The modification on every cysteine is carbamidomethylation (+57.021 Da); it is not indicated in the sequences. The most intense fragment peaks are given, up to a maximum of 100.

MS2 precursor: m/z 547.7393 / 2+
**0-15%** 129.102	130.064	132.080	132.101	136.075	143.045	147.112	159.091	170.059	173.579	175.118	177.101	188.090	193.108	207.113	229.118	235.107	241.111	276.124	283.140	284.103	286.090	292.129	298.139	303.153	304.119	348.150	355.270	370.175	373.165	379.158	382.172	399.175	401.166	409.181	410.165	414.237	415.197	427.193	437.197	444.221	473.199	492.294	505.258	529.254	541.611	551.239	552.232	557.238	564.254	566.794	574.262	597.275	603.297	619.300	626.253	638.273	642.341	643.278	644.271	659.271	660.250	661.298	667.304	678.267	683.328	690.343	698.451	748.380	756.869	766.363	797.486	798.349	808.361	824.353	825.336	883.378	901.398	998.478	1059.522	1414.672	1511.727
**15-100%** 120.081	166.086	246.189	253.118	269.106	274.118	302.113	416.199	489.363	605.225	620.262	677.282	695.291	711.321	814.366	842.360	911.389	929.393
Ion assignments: 166.086 y1 | 253.118 y2 | 269.106 b2 | 437.197 b4 | 551.239 b5 | 276.124 b5(2+) | 638.273 b6 | 695.291 b7 | 348.150 b7(2+) | 842.360 b8 | 929.393 b9 | 235.107 y2-H2O | 382.172 y3-H2O | 808.361 y8-H2O | 620.262 b6-H2O | 677.282 b7-H2O | 678.267 b7-NH3 | 824.353 b8-H2O | 825.336 b8-NH3 | 911.389 b9-H2O | 241.111 a2 | 814.366 a8 | 901.398 a9 | 274.118 int(SGF-H2O) | 283.140 int(PAN) | 292.129 int(SGF) | 379.158 int(SGFS) | 427.193 int(PANSG) | 574.262 int(PANSGF) | 120.081 Imm-F
What it could be:
1. HMPANSGFSF [0.99]
Modified residues: none
Bond coverage: 7 of 9
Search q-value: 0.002
Precursor neutral mass: 1093.464 Da
Specificity: one end was not made by the enzyme
Order not shown by the fragments: H1-M2, P3-A4

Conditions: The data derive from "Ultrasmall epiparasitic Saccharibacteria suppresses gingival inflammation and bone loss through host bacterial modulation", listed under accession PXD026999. Sampled organism(s): Schaalia odontolytica. Experimental condition: material: cell wall; medium: brain heart infusion (BHI) broth; time: 24 h growth; extract: mutanolysin-released cell wall proteins. Protein cleavage by trypsin. The instrument used was Orbitrap Fusion.